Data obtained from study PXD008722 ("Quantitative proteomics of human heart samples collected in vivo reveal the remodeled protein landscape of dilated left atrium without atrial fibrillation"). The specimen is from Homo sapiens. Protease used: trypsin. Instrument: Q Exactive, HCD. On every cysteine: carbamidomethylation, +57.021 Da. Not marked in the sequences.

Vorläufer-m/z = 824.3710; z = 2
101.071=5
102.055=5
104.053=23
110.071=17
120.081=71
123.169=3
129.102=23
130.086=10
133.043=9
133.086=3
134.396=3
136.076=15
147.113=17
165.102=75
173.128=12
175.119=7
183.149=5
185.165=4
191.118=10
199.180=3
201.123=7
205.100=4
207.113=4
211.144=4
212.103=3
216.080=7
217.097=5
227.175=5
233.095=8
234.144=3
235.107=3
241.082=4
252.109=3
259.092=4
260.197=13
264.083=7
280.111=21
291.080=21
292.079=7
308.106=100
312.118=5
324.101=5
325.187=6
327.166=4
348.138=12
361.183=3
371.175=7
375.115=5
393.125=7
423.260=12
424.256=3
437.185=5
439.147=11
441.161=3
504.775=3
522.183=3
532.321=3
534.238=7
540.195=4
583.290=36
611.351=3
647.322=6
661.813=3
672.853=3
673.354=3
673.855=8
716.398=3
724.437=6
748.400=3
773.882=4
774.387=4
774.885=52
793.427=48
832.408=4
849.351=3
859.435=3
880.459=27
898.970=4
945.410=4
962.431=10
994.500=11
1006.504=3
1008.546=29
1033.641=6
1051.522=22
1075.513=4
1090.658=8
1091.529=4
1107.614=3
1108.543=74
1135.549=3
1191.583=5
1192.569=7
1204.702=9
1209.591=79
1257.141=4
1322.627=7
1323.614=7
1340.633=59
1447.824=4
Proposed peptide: FCMTGGNSPICYLK (confident, 99%)
Matched intensity: 64%; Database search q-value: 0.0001; Observed mass: 1646.727 Da
Peak labels: y1 +K at 147.113; y2 +L at 260.197; y3 +Y at 423.260; y4 +C at 583.290; y6 +PI at 793.427; y7 +S at 880.459; y8 +N at 994.500; y9 +G at 1051.522; y10 +G at 1108.543; y11 +T at 1209.591; y12 +M at 1340.633; b2 +FC at 308.106; b3 +M at 439.147; b4 +T at 540.195; y1-H2O at 129.102; y1-NH3 at 130.086; y11-H2O at 1191.583; y11-NH3 at 1192.569; y12-H2O at 1322.627; y12-NH3 at 1323.614; y12-H2O^2 at 661.813; b4-H2O at 522.183; a2 at 280.111; int PI-CO at 183.149; int MT-CO at 205.100; int PI at 211.144; int MT at 233.095; int CM-CO at 264.083; int CM at 292.079; int CY at 324.101; int PIC at 371.175; int CMT-H2O at 375.115; int CMT at 393.125; int ICY at 437.185; int PICY at 534.238; int PICYL at 647.322; imm M at 104.053; imm F at 120.081; imm C(cam) at 133.043; imm Y at 136.076